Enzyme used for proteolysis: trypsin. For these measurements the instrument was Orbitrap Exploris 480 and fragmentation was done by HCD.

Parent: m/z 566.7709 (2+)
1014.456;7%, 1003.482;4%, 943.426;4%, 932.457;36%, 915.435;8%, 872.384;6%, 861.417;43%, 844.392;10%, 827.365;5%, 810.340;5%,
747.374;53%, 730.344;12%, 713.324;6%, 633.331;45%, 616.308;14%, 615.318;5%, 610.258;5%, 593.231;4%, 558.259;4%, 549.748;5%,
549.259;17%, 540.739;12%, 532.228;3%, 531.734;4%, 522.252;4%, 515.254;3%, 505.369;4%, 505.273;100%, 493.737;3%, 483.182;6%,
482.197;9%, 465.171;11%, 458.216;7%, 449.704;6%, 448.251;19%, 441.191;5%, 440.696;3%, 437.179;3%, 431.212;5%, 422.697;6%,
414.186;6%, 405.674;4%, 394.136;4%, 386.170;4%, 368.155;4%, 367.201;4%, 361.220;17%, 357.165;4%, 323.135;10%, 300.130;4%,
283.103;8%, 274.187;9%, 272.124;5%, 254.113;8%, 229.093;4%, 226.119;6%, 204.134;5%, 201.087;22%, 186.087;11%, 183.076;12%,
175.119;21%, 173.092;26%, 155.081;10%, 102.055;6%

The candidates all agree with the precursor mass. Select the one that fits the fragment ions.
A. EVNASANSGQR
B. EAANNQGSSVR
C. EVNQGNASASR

Option: B; peptide: EAANNQGSSVR. b and y ions that find a matching peak: 2 for A, 14 for B and 3 for C.

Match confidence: very strong
Fragment ions:
102.055 a1
173.092 a2
175.119 y1
183.076 b2-H2O
186.087 internal AN
201.087 b2
229.093 internal NN
254.113 b3-H2O
272.124 b3
274.187 y2
300.130 internal ANN
361.220 y3
368.155 b4-H2O
386.170 b4
422.697 y8-NH3^2+
431.212 y8^2+
448.251 y4
458.216 y9-NH3^2+
482.197 b5-H2O
483.182 b5-NH3
493.737 y10-NH3^2+
505.273 y5
558.259 p-NH3^2+
610.258 b6-H2O
615.318 y6-H2O
616.308 y6-NH3
633.331 y6
730.344 y7-NH3
747.374 y7
844.392 y8-NH3
861.417 y8
915.435 y9-NH3
932.457 y9
1003.482 y10